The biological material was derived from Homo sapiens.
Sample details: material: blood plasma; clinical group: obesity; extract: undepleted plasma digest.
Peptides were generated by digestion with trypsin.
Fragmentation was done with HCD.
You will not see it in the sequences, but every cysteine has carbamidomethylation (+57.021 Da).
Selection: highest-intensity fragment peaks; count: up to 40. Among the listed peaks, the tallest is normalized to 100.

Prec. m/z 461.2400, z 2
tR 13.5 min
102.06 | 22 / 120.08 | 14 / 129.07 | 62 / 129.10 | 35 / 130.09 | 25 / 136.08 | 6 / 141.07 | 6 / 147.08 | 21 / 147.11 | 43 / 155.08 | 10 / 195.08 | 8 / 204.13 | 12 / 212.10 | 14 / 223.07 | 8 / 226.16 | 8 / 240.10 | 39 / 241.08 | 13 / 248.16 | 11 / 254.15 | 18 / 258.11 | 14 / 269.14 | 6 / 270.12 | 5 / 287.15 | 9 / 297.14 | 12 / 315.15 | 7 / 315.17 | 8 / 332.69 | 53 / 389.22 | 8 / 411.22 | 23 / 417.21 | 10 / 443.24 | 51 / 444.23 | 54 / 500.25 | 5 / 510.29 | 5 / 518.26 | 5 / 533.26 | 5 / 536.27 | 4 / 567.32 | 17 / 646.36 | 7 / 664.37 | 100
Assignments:
a1+ 102.06
y1-H2O+ 129.10
y1-NH3+ 130.09
imm(Y) 136.08
y1+ 147.11
internal PG 155.08
b2-H2O+ 240.10
b2-NH3+ 241.08
y2+ 248.16
internal PGV 254.15
b2+ 258.11
y6++ 332.69
y3+ 411.22
internal PGVY 417.21
y4+ 510.29
internal PGVYT 518.26
y5+ 567.32
y6-H2O+ 646.36
y6+ 664.37
Best candidate: EQPGVYTK
Reliability: good
Runners-up: -
Calculated monoisotopic mass: 920.4603 Da | Share of listed intensity explained: 58% | Order not shown by the fragments: E1-Q2